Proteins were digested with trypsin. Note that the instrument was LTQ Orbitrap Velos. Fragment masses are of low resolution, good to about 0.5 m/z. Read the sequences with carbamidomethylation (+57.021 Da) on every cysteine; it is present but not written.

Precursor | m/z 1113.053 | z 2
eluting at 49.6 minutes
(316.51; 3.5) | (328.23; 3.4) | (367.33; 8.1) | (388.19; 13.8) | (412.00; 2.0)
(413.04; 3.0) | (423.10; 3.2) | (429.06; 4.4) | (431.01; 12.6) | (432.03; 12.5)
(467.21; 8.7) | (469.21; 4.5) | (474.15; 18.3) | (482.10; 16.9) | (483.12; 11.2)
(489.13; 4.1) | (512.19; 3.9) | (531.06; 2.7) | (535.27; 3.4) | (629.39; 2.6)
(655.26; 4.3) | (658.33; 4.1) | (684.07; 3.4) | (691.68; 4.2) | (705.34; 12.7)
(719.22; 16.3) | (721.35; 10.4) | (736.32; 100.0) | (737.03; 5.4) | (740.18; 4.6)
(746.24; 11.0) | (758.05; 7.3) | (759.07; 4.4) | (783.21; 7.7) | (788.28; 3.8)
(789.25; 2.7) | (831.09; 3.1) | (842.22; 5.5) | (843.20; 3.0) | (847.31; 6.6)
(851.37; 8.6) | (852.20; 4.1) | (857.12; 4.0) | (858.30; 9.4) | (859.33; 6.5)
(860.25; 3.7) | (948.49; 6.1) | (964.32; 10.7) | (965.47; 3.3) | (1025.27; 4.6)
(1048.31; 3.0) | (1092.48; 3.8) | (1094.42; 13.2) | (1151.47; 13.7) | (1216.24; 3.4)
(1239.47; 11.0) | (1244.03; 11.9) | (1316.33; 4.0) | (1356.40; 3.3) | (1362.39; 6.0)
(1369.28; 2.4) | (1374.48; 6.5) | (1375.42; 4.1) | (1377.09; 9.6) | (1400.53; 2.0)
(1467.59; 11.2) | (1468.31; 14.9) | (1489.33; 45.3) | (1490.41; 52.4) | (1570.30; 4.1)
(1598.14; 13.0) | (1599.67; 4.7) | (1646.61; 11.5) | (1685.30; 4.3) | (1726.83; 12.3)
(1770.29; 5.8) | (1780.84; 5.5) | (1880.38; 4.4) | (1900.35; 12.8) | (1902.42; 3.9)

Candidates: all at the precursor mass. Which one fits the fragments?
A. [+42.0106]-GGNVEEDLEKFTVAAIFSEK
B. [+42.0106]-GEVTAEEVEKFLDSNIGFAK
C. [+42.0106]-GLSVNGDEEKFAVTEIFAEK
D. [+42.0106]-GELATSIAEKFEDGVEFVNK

B
Matched b and y ion counts: 5 for A, 14 for B, 3 for C and 5 for D.

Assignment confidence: high, 99%
Marked peaks: 412.00 is b4-NH3 | 429.06 is b4 | 482.10 is b5-H2O | 535.27 is y5 | 719.22 is y7-NH3 | 736.32 is y7 | 740.18 is b7-H2O | 758.05 is b7 | 759.07 is b7 isotope | 851.37 is y8 | 852.20 is y8 isotope | 857.12 is b8 | 964.32 is y9 | 965.47 is y9 isotope | 1094.42 is y10-NH3 | 1239.47 is y11 | 1374.48 is b12 | 1375.42 is b12 isotope | 1467.59 is y13